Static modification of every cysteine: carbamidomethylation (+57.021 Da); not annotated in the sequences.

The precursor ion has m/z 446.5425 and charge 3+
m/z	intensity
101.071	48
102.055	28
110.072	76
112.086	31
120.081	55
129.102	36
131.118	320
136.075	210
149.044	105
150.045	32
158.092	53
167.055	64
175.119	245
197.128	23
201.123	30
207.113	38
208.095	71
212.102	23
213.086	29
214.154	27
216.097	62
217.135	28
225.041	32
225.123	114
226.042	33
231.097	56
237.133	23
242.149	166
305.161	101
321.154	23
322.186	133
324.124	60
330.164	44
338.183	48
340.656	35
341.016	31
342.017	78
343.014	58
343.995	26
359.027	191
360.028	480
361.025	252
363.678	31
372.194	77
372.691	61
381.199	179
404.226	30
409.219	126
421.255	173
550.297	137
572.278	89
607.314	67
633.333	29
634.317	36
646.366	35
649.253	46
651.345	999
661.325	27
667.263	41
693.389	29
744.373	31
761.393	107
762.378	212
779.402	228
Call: EGHVEDVYAYR
Confidence: 0.99
Modified residues: none
Formula: C59H84N16O20
Explained intensity: 17%
Bonds covered: 7 of 10
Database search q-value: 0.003
Fragment matches: 175.119 is y(1), 338.183 is y(2), 409.219 is y(3), 572.278 is y(4), 324.124 is b(3), 212.102 is b(4)++, 667.263 is b(6), 158.092 is y(1)-NH3, 321.154 is y(2)-NH3, 649.253 is b(6)-H2O, 102.055 is a(1), 110.072 is imm H, 112.086 is imm R-NH3, 136.075 is imm Y

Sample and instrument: The protease here was trypsin. Tandem mass spectra were obtained on Q Exactive HF by means of HCD fragmentation.